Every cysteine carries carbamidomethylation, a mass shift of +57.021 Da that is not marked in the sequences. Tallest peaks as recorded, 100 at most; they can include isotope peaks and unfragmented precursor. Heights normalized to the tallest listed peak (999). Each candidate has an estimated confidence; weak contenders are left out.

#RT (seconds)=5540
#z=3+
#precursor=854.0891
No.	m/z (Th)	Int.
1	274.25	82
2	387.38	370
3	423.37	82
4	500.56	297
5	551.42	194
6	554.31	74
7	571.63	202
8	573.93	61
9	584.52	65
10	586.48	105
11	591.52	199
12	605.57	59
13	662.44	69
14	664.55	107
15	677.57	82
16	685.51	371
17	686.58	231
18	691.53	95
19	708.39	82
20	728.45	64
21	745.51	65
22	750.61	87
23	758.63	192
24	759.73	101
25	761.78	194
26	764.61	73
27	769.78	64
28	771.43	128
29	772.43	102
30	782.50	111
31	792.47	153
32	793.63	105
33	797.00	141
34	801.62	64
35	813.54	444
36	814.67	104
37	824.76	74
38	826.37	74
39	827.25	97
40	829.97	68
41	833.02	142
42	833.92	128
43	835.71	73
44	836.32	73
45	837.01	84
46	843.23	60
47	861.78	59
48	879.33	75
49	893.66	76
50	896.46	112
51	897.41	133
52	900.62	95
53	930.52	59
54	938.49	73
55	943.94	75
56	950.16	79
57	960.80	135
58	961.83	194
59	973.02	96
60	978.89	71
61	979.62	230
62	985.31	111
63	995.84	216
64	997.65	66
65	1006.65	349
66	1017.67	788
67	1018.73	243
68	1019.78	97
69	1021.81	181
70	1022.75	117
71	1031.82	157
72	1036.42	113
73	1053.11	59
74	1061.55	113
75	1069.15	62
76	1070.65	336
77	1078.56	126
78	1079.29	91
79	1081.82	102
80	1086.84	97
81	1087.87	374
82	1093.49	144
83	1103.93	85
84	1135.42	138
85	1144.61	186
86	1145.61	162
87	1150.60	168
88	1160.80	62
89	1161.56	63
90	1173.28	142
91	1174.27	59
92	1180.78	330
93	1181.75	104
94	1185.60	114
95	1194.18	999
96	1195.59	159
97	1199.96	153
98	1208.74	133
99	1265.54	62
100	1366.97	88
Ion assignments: no assignments
Best hit: no confident match

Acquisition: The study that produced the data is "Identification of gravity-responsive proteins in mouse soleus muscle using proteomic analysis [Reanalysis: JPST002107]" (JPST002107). This sample is of Mus musculus origin. Conditions of this sample: strain: C57BL/6J; material: soleus muscle; treatment: spaceflight. Cleavage enzyme: trypsin. These spectra were measured on LTQ Orbitrap Elite. Low-resolution MS/MS; allow 0.5 m/z on fragment masses.